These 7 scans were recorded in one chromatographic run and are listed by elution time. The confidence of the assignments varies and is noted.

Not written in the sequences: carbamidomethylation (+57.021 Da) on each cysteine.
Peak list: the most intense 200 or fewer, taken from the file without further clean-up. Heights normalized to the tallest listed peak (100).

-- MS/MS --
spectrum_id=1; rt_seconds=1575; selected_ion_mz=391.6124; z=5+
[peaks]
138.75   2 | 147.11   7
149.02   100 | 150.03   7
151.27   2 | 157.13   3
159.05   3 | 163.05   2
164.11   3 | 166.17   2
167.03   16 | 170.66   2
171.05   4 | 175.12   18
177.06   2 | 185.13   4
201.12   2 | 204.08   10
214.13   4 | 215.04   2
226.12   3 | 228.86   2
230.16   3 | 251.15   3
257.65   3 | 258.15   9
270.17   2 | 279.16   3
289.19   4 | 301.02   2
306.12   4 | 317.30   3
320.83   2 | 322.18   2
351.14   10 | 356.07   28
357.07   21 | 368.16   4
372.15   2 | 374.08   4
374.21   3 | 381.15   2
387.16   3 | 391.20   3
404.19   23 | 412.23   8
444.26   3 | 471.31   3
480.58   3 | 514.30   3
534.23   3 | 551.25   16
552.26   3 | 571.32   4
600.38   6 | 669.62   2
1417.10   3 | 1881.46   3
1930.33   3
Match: no reliable match

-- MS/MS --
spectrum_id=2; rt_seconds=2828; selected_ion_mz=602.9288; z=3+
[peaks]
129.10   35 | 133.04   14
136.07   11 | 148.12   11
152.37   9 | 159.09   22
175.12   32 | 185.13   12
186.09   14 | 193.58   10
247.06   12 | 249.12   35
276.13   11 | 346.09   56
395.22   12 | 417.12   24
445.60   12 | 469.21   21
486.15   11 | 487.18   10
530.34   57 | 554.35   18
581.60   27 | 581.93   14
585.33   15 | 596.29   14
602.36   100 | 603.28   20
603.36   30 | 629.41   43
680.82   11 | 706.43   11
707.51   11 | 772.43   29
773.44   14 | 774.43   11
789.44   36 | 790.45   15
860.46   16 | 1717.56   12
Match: unknown

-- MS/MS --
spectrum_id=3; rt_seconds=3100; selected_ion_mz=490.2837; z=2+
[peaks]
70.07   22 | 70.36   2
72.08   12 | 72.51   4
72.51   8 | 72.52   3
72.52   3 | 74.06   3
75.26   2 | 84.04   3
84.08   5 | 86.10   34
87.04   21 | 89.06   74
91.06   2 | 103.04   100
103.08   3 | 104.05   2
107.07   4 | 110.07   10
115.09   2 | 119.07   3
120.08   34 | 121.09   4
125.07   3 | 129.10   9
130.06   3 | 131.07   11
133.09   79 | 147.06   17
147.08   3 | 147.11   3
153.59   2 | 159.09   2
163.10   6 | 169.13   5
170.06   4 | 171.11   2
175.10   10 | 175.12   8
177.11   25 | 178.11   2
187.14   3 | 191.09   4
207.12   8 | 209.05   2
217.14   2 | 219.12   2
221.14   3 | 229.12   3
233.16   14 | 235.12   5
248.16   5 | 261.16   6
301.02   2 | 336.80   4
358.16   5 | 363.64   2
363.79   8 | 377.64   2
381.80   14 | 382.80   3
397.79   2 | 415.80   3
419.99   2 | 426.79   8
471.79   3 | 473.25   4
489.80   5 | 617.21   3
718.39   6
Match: none found

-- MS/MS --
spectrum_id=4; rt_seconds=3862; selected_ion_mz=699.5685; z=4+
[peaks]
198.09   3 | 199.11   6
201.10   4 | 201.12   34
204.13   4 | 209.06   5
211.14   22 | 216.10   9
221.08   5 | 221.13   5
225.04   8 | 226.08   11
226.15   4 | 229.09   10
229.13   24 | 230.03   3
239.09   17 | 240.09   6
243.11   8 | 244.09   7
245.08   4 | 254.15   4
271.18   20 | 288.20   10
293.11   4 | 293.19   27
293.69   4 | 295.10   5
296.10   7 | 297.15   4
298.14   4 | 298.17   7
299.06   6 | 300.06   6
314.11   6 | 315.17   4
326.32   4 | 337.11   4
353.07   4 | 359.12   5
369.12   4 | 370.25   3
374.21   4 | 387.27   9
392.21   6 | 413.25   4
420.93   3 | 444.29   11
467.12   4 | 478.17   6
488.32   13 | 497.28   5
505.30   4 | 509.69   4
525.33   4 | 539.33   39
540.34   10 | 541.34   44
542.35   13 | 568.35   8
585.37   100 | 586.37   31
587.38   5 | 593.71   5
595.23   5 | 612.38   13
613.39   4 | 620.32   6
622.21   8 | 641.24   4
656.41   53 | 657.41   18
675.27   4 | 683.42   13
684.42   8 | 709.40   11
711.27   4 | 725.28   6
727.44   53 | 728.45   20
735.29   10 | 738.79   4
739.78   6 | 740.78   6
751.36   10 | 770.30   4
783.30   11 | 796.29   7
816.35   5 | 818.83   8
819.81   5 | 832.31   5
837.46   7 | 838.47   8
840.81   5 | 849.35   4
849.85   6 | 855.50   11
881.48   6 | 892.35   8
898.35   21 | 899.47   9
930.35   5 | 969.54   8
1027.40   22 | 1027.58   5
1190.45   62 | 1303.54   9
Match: no peptide assigned

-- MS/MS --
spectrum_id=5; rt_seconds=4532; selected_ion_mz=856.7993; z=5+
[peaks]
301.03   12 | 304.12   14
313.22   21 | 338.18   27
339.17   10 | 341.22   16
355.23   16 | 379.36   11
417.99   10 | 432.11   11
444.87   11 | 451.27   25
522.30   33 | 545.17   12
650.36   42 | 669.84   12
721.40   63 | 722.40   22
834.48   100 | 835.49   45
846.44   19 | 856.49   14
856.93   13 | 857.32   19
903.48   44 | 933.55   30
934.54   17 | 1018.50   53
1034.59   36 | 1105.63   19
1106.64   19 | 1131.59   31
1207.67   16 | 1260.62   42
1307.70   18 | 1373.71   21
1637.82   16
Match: unidentified
Several fragments fit a peptide of similar m/z: VGALLELDGPTTEALSK [z=2] - 341.22 (b4) | 903.48 (y9) | 1018.50 (y10) | 1131.59 (y11) | 1373.71 (y13)

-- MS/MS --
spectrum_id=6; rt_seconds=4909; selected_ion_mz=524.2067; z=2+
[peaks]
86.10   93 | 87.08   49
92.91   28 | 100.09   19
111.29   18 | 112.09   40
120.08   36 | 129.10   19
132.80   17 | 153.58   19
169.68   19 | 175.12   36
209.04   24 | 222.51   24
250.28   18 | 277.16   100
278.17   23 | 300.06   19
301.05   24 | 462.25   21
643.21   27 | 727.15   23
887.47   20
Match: not identified

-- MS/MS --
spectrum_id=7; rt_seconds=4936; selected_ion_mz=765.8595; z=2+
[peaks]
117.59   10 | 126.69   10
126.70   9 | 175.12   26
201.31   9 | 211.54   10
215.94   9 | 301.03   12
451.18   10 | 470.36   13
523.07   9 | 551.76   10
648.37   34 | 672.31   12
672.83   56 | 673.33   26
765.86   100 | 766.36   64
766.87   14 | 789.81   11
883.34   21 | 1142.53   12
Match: no reliable match

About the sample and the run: Source organism: Nitrospira moscoviensis. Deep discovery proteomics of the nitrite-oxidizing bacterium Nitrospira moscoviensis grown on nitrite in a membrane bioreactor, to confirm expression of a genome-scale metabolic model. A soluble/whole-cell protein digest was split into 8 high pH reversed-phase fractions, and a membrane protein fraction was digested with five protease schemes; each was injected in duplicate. Soluble proteins: bead/sonication lysis, TCA precipitation, urea, DTT/IAM, trypsin, high pH RP fractionation (8 fractions). Membranes: French press, ultracentrifugation, DDM solubilisation, LysC/trypsin/chymotrypsin digests, Oasis HLB. Nano-LC DDA on Q Exactive Plus, duplicate injections. Conditions of this sample: run type: fraction series; strain: M-1; genome: NZ_CP011801.1; material: cells; medium: NOB mineral salts medium with nitrite; setting: membrane bioreactor, steady state; extract: soluble protein fraction, high pH reversed-phase fractionated; fraction: high pH fraction 5. Proteins were subjected to digestion with trypsin.